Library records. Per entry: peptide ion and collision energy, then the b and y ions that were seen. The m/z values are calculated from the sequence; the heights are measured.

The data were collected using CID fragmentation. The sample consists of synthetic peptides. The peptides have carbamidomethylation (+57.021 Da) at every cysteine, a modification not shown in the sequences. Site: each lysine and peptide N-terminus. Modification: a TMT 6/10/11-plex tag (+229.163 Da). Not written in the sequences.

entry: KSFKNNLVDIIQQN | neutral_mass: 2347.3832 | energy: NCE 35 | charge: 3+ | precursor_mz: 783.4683
m/z Intensität Zuordnung
261.119 20 y2
337.734 10 b2++
389.178 20 y3
502.262 10 y4
587.428 20 b1
589.897 20 b4++
615.346 20 y5
646.918 30 b5++
674.460 30 b2
703.940 70 b6++
730.373 70 y6
760.482 80 b7++
810.016 200 b8++
867.529 500 b9++
924.072 719 b10++
942.525 10 y8
980.614 999 b11++
1044.643 539 b12++
1108.672 10 b13++

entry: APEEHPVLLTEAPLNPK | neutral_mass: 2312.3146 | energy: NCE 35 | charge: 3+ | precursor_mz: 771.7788
m/z Intensität Zuordnung
294.189 10 y3++
301.207 50 b1
376.276 360 y1
399.258 50 y5++
434.776 30 y6++
445.732 20 b6++
473.328 599 y2
495.266 80 b7++
499.298 30 y7++
527.303 20 b3
549.821 20 y8++
551.808 290 b8++
587.371 180 y3
606.363 30 y9++
608.350 559 b9++
656.345 60 b4
658.874 210 b10++
662.906 60 y10++
700.456 160 y4
712.440 100 y11++
723.396 729 b11++
758.914 659 b12++
760.966 260 y12++
793.404 60 b5
797.508 999 y5
807.440 190 b13++
829.496 80 y13++
863.982 270 b14++
868.545 330 y6
890.457 40 b6
921.004 619 b15++
958.538 30 y15++
969.530 110 b16++
989.525 20 b7
997.588 120 y7
1007.065 70 y16++
1098.636 190 y8
1102.609 30 b8
1211.720 70 y9
1215.693 30 b9
1324.804 20 y10
1445.784 20 b11
1516.821 20 b12

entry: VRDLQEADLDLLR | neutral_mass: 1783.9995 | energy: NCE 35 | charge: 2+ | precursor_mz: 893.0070
m/z Intensität Zuordnung
288.203 10 y2
329.239 30 b1
401.287 579 y3
472.756 30 y8++
485.340 60 b2
516.314 30 y4
521.298 10 b7++
578.812 110 b8++
600.367 180 b3
629.398 959 y5
635.354 10 b9++
650.841 10 y11++
692.867 250 b10++
713.451 30 b4
728.891 60 y12++
744.425 40 y6
749.409 110 b11++
805.951 140 b12++
815.462 280 y7
841.509 40 b5
944.505 30 y8
970.552 170 b6
1041.589 30 b7
1072.563 10 y9
1156.616 999 b8
1185.647 270 y10
1269.700 40 b9
1300.674 110 y11
1384.727 719 b10
1497.811 50 b11
1610.895 140 b12